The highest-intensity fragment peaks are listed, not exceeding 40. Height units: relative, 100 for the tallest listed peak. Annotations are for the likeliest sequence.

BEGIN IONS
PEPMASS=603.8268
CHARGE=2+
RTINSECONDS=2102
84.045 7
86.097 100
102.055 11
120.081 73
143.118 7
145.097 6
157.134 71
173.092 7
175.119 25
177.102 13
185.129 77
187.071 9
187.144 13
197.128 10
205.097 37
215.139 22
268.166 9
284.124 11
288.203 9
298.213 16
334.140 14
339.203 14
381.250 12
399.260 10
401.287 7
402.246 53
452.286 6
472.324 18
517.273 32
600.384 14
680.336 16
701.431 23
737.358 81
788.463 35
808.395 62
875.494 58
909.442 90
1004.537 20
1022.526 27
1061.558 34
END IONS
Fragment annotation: 175.119 = y1; 402.246 = y4; 517.273 = y5; 680.336 = y6; 737.358 = y7; 808.395 = y8; 909.442 = y9; 1022.526 = y10; 185.129 = b2; 298.213 = b3; 399.260 = b4; 381.250 = b4-H2O; 452.286 = b5-H2O; 157.134 = a2; 145.097 = internal TA-CO; 173.092 = internal TA; 187.144 = internal IT-CO; 197.128 = internal IT-H2O; 215.139 = internal IT; 86.097 = immonium L/I
Candidate: AIITAGYN[+0.9840]GVAR (99%)
Modifications: deamidation on N8
Calculated monoisotopic mass: 1205.6404 Da
Mass error: -1.2 ppm
Bond coverage: 8 of 11
From protein: Uncharacterized WD repeat-containing protein slr1410 (slr1410, P73595)
Position in protein: 114-125
Order not fixed by the main ion series: A1-I2, G9-A11

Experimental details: The sample analysed here came from Synechocystis sp. PCC 6803 substr. GT-I. Recorded for this sample: strain: PCC 6803 substrain GT-I; material: cells; medium: BG-11; setting: turbidostat photobioreactor, artificial day-night light regime, 7% CO2. Protein digestion was performed with trypsin. The fragmentation method was HCD, and the measurements were made on Q Exactive HF.